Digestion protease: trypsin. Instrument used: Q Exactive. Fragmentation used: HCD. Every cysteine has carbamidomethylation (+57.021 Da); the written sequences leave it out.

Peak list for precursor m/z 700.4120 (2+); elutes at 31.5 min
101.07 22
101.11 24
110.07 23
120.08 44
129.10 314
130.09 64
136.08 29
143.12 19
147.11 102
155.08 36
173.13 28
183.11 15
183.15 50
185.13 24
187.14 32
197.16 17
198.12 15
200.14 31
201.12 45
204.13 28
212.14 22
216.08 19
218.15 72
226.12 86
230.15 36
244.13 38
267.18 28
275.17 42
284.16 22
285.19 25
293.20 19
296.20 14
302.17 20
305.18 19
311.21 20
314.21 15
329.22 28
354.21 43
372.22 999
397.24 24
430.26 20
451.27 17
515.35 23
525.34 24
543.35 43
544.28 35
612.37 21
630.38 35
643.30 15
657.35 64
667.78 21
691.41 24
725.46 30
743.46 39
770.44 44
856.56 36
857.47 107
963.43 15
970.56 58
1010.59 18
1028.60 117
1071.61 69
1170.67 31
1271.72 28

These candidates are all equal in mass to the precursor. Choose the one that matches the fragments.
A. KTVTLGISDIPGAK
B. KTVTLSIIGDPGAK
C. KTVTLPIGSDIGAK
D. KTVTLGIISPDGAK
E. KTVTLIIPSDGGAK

Answer: B, KTVTLSIIGDPGAK.

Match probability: 0.99
Peaks accounted for: y(1) 147.11, y(2) 218.15, y(3) 275.17, y(4) 372.22, y(6) 544.28, y(7) 657.35, y(8) 770.44, y(9) 857.47, y(10) 970.56, y(11) 1071.61, y(12) 1170.67, y(13) 1271.72, b(2) 230.15, b(3) 329.22, b(4) 430.26, b(5) 543.35, b(6) 630.38, b(7) 743.46, b(8) 856.56, b(10) 1028.60, y(1)-H2O 129.10, y(1)-NH3 130.09, y(2)-H2O 200.14, y(2)-NH3 201.12, y(4)-H2O 354.21, b(2)-H2O 212.14, b(3)-H2O 311.21, b(5)-H2O 525.34, b(6)-H2O 612.37, b(7)-H2O 725.46, b(10)-H2O 1010.59, a(1) 101.11, a(5) 515.35, parent-H2O(2+) 691.41, int(PG) 155.08, int(PGA) 226.12, int(TVT-H2O) 284.16, int(VTL-H2O) 296.20, int(TVT) 302.17, int(VTL) 314.21